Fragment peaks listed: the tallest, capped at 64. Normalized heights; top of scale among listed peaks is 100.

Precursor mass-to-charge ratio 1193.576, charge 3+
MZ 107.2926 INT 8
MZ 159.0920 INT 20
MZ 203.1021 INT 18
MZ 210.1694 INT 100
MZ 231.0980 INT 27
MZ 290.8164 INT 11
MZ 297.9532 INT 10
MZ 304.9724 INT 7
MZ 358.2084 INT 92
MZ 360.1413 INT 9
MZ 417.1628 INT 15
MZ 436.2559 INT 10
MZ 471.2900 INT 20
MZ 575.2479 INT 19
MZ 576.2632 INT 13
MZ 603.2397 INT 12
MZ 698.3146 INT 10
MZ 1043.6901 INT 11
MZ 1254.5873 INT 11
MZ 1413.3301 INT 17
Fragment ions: 358.2084 -> y4+ | 471.2900 -> y5+ | 231.0980 -> b2+ | 360.1413 -> b3+ | 417.1628 -> b4+ | 603.2397 -> b5+ | 698.3146 -> b6-H2O+ | 203.1021 -> a2+ | 575.2479 -> a5+ | 159.0920 -> imm. W
Candidate sequences:
1) TEEGWIYAEGLTEYTVDEENRLLMAGHLPGGK, probability 0.60
Neutral mass: 3577.706 Da

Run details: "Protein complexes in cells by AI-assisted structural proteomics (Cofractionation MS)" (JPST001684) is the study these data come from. Species sampled: Bacillus subtilis subsp. subtilis str. 168. Recorded for this sample: strain: 168. The protease here was trypsin. Acquired on Q Exactive.